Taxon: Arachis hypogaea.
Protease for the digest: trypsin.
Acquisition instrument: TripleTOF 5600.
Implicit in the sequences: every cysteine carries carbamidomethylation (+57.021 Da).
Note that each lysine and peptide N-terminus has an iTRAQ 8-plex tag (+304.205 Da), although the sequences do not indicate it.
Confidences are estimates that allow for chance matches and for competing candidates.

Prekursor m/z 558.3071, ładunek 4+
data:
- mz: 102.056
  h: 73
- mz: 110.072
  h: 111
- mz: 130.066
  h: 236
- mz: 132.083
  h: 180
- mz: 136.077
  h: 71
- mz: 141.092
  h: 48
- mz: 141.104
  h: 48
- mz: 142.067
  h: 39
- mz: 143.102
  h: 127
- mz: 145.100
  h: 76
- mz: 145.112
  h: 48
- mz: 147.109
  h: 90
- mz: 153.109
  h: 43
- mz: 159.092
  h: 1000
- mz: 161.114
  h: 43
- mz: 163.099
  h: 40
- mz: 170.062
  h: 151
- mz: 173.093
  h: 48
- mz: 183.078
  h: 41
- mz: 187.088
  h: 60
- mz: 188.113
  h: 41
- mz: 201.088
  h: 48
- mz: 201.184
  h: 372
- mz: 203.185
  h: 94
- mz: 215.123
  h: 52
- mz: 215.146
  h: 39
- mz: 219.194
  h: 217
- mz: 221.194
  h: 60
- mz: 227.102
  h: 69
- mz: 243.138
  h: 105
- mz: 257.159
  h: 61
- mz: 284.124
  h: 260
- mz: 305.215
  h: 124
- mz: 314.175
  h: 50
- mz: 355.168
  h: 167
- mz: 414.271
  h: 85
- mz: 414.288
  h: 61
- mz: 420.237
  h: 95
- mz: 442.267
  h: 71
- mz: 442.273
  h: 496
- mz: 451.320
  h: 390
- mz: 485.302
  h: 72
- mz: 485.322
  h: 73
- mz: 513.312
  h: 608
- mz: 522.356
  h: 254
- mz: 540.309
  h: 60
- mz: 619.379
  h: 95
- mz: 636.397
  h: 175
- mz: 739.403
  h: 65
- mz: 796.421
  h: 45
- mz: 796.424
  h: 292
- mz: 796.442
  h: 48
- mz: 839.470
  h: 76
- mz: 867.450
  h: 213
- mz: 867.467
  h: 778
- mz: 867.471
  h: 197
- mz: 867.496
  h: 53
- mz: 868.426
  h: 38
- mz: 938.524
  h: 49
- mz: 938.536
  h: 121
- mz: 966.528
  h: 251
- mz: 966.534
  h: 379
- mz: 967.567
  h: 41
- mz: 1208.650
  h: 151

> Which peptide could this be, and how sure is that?
HAPEGAVLEAEWNAK [0.99]

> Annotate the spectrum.
451.320	y1
522.356	y2
636.397	y3
442.273	b1
513.312	b2
257.159	b2²⁺
739.403	b4
796.424	b5
867.467	b6
966.528	b7
540.309	b8²⁺
1208.650	b9
619.379	y3-NH3
414.271	a1
485.322	a2
839.470	a6
938.536	a7
173.093	int(EA-CO)
183.078	int(EA-H2O)
201.088	int(EA)
227.102	int(PE)
284.124	int(PEG)
102.056	imm. E
110.072	imm. H
159.092	imm. W
305.215	whole tag

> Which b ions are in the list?
b1, b2, b4, b5, b6, b7, b8 and b9.